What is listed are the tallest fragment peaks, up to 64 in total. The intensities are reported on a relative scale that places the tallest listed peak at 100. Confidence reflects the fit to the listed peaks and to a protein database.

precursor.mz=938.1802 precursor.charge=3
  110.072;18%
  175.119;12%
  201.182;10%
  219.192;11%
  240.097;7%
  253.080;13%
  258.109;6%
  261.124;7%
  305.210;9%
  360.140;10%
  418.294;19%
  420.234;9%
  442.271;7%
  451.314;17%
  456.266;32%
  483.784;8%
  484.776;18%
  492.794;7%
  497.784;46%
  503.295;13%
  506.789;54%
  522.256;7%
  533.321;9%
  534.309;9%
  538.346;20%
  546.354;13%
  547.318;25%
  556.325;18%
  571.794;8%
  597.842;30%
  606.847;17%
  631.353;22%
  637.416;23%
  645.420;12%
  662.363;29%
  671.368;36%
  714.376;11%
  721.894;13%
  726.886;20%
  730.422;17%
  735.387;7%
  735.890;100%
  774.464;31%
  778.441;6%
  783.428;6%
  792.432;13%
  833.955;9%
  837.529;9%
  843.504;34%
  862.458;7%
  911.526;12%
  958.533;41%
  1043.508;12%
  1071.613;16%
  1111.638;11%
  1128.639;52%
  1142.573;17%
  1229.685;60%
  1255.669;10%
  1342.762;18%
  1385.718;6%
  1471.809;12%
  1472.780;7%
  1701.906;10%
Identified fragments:
- 175.119: y1
- 503.295: y4
- 631.353: y5
- 730.422: y6
- 843.504: y7
- 958.533: y8
- 1071.613: y9
- 1128.639: y10
- 1229.685: y11
- 1342.762: y12
- 1471.809: y13
- 1701.906: y15
- 418.294: b1
- 546.354: b2
- 645.420: b3
- 774.464: b4
- 911.526: b5
- 456.266: b5++
- 506.789: b6++
- 1111.638: b7
- 556.325: b7++
- 606.847: b8++
- 671.368: b9++
- 735.890: b10++
- 792.432: b11++
- 497.784: b6-H2O++
- 547.318: b7-H2O++
- 597.842: b8-H2O++
- 662.363: b9-H2O++
- 726.886: b10-H2O++
- 783.428: b11-H2O++
- 833.955: b12-H2O++
- 862.458: b13-H2O++
- 360.140: internal TEE
- 110.072: immonium H
- 305.210: intact tag
Top hit: (+304.21)-LQVEHTVTEEITGIDLVQSQIR [near certain, 99%]
Modifications: an iTRAQ 8-plex tag on the N-terminus
Chemical formula: C115[13C]7H206N33[15N]O41
Calculated mass: 2811.5285 Da
Bond coverage: 19 of 21
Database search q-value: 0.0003
Protein match: Pyruvate carboxylase (C7M84_013646, A0A3R7SN98)
Organism: Penaeus vannamei
Precursor neutral mass: 2811.519 Da
Residues whose order the peaks leave open: S19-I21
Another precursor seems to contribute: (+304.21)-DFFTNNVLEQEDFATVVSK(+304.21), charge 3, m/z 937.83; its peaks: y2 538.346, y3 637.416, b3 714.376, y5 837.529, b6 1043.508, b7 1142.573, b8 1255.669

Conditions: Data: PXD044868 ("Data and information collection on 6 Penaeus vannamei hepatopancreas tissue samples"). The sample comes from Penaeus vannamei. Conditions of this sample: material: hepatopancreas; treatment: white spot syndrome virus infection; time: 12 h post infection. The proteins underwent trypsin digestion. Note that the instrument was Q Exactive HF.